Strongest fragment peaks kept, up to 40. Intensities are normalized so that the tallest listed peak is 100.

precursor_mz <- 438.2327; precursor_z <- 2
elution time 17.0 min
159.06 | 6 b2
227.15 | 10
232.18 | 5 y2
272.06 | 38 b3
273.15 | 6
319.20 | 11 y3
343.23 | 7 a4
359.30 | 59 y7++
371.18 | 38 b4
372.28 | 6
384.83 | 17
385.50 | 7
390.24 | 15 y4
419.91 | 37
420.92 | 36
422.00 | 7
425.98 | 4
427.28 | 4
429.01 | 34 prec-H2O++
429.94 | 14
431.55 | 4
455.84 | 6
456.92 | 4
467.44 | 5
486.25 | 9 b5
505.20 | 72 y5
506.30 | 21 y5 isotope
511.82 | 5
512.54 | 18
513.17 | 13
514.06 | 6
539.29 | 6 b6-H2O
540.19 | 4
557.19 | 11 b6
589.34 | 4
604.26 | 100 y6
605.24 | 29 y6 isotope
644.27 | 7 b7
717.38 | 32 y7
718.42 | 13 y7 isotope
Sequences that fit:
1) SAIVDASGR 0.99
Elemental formula: C35H62N12O14
Calculated monoisotopic mass: 874.4508 Da
Precursor error: +0.0 ppm
Share of listed intensity explained: 70%
Bond coverage: 6 of 8
From protein: phosphoglucomutase (alpha-D-glucose-1,6-bisphosphate-dependent) (CHLRE_03g144707v5, A0A2K3DV69)
Stretches of unproven order: S1-A2, G8-R9

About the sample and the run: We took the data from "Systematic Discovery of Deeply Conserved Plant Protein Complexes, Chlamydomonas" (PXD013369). The specimen is from Chlamydomonas reinhardtii. Experimental condition: run type: fraction series; material: whole cells; fraction: 50. Enzyme: trypsin. Fragmentation = CID. Fragment m/z values are accurate only to about 0.5.